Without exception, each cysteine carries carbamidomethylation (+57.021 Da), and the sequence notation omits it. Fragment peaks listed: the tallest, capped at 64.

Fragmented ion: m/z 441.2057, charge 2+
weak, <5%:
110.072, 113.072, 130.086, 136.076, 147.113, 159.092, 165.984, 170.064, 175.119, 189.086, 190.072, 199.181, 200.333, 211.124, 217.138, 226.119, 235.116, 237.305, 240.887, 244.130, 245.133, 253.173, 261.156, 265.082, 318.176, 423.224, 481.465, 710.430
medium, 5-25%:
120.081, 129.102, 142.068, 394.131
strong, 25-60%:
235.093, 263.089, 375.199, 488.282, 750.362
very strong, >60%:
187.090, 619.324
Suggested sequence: MMMIGGNK, 99%
Modified residues: none
Molecular formula: C35H64N10O10S3
Precursor error: -0.1 ppm
Share of listed intensity explained: 69%
Bond coverage: 7 of 7
Source protein: Small ribosomal subunit protein uS7m (MRPS7, Q9Y2R9)
Species: Homo sapiens
Residues whose order the peaks leave open: none
Matched peaks:
y1-H2O 129.10
y1-NH3 130.09
y1 147.11
internal MI-CO 217.14
a2 235.09
y2-NH3 244.13
internal MI 245.13
y2 261.16
b2 263.09
y3 318.18
y4 375.20
b3 394.13
y5 488.28
y6 619.32
y7 750.36

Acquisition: Sample species: Homo sapiens. The peptide ions were fragmented by HCD.